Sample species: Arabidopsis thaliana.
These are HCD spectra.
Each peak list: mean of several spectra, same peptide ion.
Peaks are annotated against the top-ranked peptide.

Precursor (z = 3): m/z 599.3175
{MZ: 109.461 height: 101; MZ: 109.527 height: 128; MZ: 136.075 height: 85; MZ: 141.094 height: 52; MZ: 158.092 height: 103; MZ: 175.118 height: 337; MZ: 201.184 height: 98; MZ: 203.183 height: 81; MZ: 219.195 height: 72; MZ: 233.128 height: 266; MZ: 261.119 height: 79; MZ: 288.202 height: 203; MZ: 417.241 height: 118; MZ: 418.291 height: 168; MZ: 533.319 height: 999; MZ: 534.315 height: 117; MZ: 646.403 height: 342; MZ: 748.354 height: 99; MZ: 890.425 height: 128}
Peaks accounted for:
136.08: imm(Y)
158.09: y(1)-NH3
175.12: y(1)
233.13: int. PY-CO
261.12: int. PY
288.20: y(2)
417.24: y(3)
418.29: b(1)
533.32: b(2)
534.32: b(2) isotope
646.40: b(3)
748.35: y(6)
890.43: y(8)
Putative peptide: (+304.21)-IDIPYAASEDELR
Conf.: 0.99
Molecular formula: C72[13C]7H126N19[15N]O27 | Calculated monoisotopic mass: 1794.9306 Da | Explained intensity: 85% | Bonds covered: 8 of 12 | Stretches of unproven order: P4-Y5, S8-D10